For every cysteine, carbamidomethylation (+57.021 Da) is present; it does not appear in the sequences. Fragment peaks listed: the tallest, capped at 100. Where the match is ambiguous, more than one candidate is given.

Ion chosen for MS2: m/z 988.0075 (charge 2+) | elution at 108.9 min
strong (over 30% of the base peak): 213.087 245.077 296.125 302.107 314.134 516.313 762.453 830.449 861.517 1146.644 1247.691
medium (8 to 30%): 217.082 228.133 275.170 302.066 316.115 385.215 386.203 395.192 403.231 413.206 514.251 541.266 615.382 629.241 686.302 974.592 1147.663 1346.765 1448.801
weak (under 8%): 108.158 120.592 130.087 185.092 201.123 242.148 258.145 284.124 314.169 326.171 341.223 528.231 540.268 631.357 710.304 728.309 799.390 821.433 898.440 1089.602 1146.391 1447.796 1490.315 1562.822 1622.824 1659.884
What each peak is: y2+ at 275.170 | y3+ at 403.231 | y4+ at 516.313 | y5+ at 615.382 | y6+ at 762.453 | y7+ at 861.517 | y8+ at 974.592 | y10+ at 1146.644 | y11+ at 1247.691 | y12+ at 1346.765 | y13+ at 1447.796 | y14+ at 1562.822 | y15+ at 1659.884 | y15++ at 830.449 | b2+ at 245.077 | b3+ at 316.115 | b6+ at 629.241 | b7+ at 728.309 | y1-NH3+ at 130.087 | y2-NH3+ at 258.145 | y3-NH3+ at 386.203 | y15-H2O++ at 821.433 | b7-H2O+ at 710.304 | a2+ at 217.082 | internal PD-CO at 185.092 | internal TV at 201.123 | internal PD at 213.087 | internal LQ at 242.148 | internal APD at 284.124 | internal PDT-H2O at 296.125 | internal PDT at 314.134 | internal PDTVT at 514.251 | y13+ M+1 at 1448.801
Proposed sequence: DEAPDTVTGDIVFVLQQK
P(correct): 50%
Competing matches: DEAPDTVTGDIVFVIQQK (confidence 50%)
The I/L forms fit the peaks equally well.

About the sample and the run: The specimen is from Arabidopsis thaliana. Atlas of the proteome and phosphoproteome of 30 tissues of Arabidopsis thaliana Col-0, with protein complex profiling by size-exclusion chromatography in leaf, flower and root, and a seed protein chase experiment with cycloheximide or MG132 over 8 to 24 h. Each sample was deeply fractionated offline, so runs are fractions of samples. Experimental condition: strain: Columbia-0; genotype: wild type. Enzyme used for proteolysis: trypsin. Note that the data were acquired on Q Exactive HF with HCD fragmentation.